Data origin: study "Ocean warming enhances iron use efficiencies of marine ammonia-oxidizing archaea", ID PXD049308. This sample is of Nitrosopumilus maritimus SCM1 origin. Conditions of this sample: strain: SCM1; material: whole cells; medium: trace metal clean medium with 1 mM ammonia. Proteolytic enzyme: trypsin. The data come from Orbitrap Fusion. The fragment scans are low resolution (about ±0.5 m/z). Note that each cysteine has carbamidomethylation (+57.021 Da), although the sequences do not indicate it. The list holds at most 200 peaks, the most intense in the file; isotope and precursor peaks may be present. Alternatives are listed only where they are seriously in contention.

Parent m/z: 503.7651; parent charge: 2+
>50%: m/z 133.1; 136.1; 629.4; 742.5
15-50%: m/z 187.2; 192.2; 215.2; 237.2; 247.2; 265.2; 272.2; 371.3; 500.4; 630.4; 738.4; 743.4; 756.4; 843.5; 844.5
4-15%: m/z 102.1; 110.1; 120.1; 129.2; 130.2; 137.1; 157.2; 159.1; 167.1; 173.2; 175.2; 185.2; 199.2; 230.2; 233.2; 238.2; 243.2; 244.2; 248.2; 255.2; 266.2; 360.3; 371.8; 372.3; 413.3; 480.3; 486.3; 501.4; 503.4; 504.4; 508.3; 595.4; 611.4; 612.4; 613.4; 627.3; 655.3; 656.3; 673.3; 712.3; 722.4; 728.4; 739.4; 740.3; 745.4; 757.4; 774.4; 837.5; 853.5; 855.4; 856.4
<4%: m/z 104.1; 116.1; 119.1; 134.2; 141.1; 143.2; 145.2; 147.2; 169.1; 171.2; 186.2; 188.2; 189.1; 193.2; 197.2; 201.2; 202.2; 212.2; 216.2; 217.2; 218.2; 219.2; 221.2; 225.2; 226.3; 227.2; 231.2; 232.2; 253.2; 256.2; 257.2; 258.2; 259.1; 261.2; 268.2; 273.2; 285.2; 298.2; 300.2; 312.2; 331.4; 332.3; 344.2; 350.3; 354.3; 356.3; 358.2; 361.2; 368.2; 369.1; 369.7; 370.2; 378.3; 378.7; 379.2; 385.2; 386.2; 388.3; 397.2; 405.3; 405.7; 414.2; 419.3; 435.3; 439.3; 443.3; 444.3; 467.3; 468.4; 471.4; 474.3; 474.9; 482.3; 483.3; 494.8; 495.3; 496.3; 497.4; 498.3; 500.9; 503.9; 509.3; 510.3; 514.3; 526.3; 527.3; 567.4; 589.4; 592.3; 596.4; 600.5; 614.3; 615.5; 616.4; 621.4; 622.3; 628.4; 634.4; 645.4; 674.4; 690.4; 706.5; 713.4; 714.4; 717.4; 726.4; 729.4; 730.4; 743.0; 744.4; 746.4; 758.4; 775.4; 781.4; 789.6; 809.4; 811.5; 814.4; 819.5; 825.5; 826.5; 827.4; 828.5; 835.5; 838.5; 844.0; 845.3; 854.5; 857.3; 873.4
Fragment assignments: y6 742.5; y5 629.4; a2 237.2; y4 500.4; y7 843.5; y5+i 630.4; b2 265.2; b2-H2O 247.2; y3 371.3; y2 272.2; y2-NH3 255.2; y1 175.2; b3-H2O 360.3; y1-H2O 157.2; y4-H2O 482.3; y7-H2O 825.5; b3-H2O+i 361.2
Sequences that fit:
1. YTIEEVPR (prob. 0.99)
Modifications: none
Calculated mass: 1005.5131 Da
Mass error: +2.5 ppm
Share of listed intensity explained: 33%
Species: Nitrosopumilus maritimus
Neutral mass: 1005.516 Da